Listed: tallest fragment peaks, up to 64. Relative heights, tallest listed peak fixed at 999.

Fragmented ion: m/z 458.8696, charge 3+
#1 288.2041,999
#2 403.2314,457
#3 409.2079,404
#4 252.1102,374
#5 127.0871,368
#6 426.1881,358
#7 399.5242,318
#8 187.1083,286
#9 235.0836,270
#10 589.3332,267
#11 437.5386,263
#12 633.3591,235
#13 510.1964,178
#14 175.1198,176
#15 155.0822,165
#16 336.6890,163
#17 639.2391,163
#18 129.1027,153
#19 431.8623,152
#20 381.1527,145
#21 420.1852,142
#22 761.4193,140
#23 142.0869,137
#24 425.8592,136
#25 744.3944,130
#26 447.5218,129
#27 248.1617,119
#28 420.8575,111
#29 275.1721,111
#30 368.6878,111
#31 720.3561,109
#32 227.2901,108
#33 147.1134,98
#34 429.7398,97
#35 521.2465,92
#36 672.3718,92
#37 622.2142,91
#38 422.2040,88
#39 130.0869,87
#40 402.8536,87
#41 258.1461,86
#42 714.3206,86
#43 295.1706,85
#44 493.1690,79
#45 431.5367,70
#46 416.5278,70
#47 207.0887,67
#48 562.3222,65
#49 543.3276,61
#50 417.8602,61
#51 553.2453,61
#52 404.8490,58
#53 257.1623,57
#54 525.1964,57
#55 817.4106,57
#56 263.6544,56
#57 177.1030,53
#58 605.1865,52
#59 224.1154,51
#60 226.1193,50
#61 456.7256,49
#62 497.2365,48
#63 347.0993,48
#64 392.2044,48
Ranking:
  NHEEEM[+15.9949]K[+58.0055]DLR (moderate)
Neutral mass: 1373.587 Da
Labelled peaks:
288.2041 y2
403.2314 y3
252.1102 b2
235.0836 b2-17
589.3332 y4
437.5386 p-64^3
510.1964 b4
175.1198 y1
336.6890 y5-64^2
639.2391 b5
381.1527 b3
420.8575 y9^3
368.6878 y5^2
672.3718 y5-64
622.2142 b5-17
295.1706 y4^2
493.1690 b4-17
553.2453 y8-18^2
525.1964 int(HEEE)
224.1154 a2

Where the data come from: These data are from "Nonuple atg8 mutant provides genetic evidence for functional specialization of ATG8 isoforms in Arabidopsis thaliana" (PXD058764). Source species: Arabidopsis thaliana. Protease for the digest: trypsin. The mass spectrometer used was Orbitrap Exploris 480, with HCD as the fragmentation method.